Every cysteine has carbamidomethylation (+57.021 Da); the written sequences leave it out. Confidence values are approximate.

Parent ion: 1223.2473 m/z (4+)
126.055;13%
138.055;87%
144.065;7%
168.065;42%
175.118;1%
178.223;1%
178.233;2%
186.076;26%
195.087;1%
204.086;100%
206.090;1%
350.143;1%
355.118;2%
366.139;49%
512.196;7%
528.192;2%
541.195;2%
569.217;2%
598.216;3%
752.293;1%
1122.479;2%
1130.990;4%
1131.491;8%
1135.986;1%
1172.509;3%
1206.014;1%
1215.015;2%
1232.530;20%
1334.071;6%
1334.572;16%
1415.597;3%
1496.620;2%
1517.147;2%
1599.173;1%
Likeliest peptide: GHCWGPGPTQCVNCSQFLR with an N-glycan of about 2629 Da, composition not settled
Match confidence: 0.90
Measured neutral mass: 4888.960 Da
What each peak is:
ox HexNAc fragment 138.06
ox HexNAc fragment 144.07
ox HexNAc-2H2O 168.07
y1 175.12
ox HexNAc-H2O 186.08
b2 195.09
ox HexNAc 204.09
b3 355.12
ox HexHexNAc 366.14
ox HexHexNAcFuc 512.20
ox Hex2HexNAc 528.19
b4 541.20
b5 598.22
b7 752.29
Y0 2+ 1130.99
Y0 2+ isotope 1131.49
Y1 2+ 1232.53
Y2 2+ 1334.07
Y2 2+ isotope 1334.57

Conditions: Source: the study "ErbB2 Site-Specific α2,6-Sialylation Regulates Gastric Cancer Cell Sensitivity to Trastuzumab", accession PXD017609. The analysed material came from Homo sapiens. ErbB2 immunoprecipitation, SDS-PAGE, ~185 kDa band excised, reduced, alkylated, in-gel trypsin digestion; nanoLC C18 on Orbitrap Fusion Lumos, top-10 DDA with HexNAc oxonium ion (m/z 204.087) triggered stepped HCD and CID. Protease used: trypsin. Which fragmentation method? HCD.